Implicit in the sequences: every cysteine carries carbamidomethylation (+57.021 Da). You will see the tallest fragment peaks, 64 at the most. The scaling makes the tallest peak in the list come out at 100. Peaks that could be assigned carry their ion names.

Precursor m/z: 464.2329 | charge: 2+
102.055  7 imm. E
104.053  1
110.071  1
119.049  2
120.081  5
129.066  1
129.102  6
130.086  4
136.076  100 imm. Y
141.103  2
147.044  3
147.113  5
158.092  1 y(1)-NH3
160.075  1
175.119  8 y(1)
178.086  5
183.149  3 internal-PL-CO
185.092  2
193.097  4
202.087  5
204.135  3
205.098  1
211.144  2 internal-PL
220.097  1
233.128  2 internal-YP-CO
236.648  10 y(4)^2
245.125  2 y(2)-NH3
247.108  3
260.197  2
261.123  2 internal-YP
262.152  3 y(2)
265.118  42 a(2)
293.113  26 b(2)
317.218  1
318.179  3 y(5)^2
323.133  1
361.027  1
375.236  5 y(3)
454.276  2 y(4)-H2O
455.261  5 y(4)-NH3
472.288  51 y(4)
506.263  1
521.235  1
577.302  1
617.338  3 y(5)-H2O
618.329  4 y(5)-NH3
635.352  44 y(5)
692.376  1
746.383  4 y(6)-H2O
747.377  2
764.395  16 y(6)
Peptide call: YEYPLSR
Reliability: almost certain
Modified residues: none
Molecular formula: C43H62N10O13
Theoretical neutral mass: 926.4498 Da
Error: +1.6 ppm
Matched intensity: 84%
Cleavages seen: 6 of 6
Measured neutral mass: 926.451 Da

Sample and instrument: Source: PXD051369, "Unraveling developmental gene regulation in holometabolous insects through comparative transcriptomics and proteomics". Derived from Bombyx mori. Conditions of this sample: material: whole animal; time: egg, freshly laid (white); stage: egg. Digested with trypsin. The peptide ions were fragmented by HCD; the mass spectrometer was Orbitrap Exploris 480.